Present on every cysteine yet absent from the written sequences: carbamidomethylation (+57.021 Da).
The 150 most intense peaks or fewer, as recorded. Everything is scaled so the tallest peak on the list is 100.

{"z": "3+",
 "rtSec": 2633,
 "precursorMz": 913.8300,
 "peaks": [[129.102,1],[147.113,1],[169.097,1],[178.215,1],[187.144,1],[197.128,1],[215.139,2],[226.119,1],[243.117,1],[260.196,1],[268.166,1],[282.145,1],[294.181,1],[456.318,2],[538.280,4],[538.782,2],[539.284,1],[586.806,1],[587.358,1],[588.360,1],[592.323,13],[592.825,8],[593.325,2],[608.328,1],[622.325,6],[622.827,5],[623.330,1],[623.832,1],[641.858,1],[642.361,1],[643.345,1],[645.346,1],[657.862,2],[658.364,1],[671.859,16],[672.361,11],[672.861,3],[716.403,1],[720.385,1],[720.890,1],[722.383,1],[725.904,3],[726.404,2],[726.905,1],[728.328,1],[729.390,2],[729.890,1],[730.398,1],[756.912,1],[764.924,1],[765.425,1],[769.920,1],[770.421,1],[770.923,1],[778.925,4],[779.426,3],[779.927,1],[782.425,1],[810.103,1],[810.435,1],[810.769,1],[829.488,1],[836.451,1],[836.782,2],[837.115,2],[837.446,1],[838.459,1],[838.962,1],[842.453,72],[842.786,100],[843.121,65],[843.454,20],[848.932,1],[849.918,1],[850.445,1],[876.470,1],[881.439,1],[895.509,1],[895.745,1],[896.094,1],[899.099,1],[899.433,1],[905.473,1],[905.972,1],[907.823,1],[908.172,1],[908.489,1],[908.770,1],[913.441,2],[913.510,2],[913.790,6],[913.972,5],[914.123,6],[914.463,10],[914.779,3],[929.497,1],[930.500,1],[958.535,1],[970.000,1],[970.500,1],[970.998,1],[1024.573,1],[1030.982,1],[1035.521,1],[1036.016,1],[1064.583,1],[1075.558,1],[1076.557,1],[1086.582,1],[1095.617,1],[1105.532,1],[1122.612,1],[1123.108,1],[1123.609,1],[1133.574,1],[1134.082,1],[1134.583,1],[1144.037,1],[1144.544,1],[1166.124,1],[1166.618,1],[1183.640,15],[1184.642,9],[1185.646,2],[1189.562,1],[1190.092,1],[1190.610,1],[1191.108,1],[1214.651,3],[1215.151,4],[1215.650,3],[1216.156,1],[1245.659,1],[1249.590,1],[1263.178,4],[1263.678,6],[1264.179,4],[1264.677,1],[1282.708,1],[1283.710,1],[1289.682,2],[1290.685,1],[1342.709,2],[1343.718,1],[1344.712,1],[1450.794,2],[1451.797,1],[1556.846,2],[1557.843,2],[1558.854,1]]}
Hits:
#1 LTPPSPVRSEPQPAVPQELEMPVLK - highly likely
Modified residues: none | Molecular formula: C123H203N31O37S | Calculated monoisotopic mass: 2738.4677 Da | Mass error: +0.2 ppm | Share of listed intensity explained: 76% | Neutral mass: 2738.468 Da
Fragment assignments: 129.102 y1-H2O, 147.113 y1, 187.144 a2, 197.128 b2-H2O, 215.139 b2, 260.196 y2, 268.166 int PAV, 282.145 int PPS, 294.181 y5++, 456.318 y4, 587.358 y5, 588.360 y5 isotope, 592.323 y10++, 592.825 y10++ isotope, 593.325 y10++ 2nd isotope, 641.858 y11++, 642.361 y11++ isotope, 645.346 b12++, 716.403 y6, 720.385 b14-H2O++, 720.890 b14-H2O++ isotope, 725.904 y13++, 726.404 y13++ isotope, 726.905 y13++ 2nd isotope, 728.328 int PQELEM, 729.390 b14++, 729.890 b14++ isotope, 730.398 b14++ 2nd isotope, 769.920 b15-H2O++, 770.421 b15-H2O++ isotope, 770.923 b15-H2O++ 2nd isotope, 778.925 b15++, 779.426 b15++ isotope, 779.927 b15++ 2nd isotope, 810.103 y22+++, 810.435 y22+++ isotope, 810.769 y22+++ 2nd isotope, 829.488 y7, 842.453 y23+++, 842.786 y23+++ isotope, 843.121 y23+++ 2nd isotope, 843.454 y23+++ 3rd isotope, 907.823 prec-H2O+++, 958.535 y8, 1064.583 b10, 1086.582 y9, 1122.612 y20++, 1123.108 y20++ isotope, 1123.609 y20++ 2nd isotope, 1133.574 b21-H2O++, 1134.082 b21-H2O++ isotope, 1134.583 b21-H2O++ 2nd isotope, 1166.124 y21++, 1166.618 y10-NH3, 1183.640 y10, 1184.642 y10 isotope, 1185.646 y10 2nd isotope, 1214.651 y22++, 1215.151 y22++ isotope, 1215.650 y22++ 2nd isotope, 1216.156 y22++ 3rd isotope, 1263.178 y23++, 1263.678 y23++ isotope, 1264.179 y23++ 2nd isotope, 1264.677 y23++ 3rd isotope, 1282.708 y11, 1283.710 y11 isotope, 1289.682 b12, 1290.685 b12 isotope, 1450.794 y13, 1451.797 y13 isotope, 1556.846 b15, 1557.843 b15 isotope, 1558.854 b15 2nd isotope

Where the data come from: Experimental condition: run type: standard. The technique used to fragment the peptides was HCD. These are synthetic peptides, not a digest.